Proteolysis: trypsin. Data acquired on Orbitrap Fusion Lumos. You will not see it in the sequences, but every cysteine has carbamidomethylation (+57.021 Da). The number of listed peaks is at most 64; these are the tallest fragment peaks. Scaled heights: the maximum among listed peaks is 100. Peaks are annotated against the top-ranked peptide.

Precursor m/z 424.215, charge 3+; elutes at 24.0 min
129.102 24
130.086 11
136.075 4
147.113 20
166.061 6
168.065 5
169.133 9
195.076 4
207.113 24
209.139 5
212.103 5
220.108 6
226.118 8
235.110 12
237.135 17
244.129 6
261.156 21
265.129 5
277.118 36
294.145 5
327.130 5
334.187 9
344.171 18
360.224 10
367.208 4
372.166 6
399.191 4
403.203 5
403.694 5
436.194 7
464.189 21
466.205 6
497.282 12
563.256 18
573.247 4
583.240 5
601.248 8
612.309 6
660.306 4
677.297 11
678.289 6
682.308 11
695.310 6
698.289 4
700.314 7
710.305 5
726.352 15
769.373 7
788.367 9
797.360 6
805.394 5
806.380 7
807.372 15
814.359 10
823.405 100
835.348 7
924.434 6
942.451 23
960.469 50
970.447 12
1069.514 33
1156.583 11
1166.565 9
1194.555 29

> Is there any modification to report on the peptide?
None.

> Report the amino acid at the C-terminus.
Lysine, i.e. K.

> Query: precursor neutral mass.
Subtract 1.00728 from the m/z and multiply the result by 3: 1269.623 Da.

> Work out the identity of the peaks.
- 147.11: y1
- 261.16: y2
- 360.22: y3
- 497.28: y4
- 612.31: y5
- 726.35: y6
- 823.41: y7
- 960.47: y8
- 1156.58: y10
- 212.10: b2
- 129.10: y1-H2O
- 130.09: y1-NH3
- 244.13: y2-NH3
- 805.39: y7-H2O
- 806.38: y7-NH3
- 403.20: y7-H2O 2+
- 403.69: y7-NH3 2+
- 942.45: y8-H2O
- 195.08: b2-NH3
- 294.15: b3-NH3
- 209.14: int(VH-CO)
- 237.14: int(VH)
- 327.13: int(PND)
- 334.19: int(PVH)
- 464.19: int(HPND)
- 466.21: int(NDHV)
- 563.26: int(PNDHV)
- 660.31: int(PVHPND)
- 677.30: int(PNDHVN)

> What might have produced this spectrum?
NPVHPNDHVNK
P(correct): 99%

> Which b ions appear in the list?
b2.

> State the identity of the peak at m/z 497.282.
m/z 497.282 is assigned as y4, that is, the last 4 residues (HVNK), charge 1+.

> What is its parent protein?
fumarate hydratase (g.2421, A0A1B6G2S9, Cuerna arida), residues 151 to 161.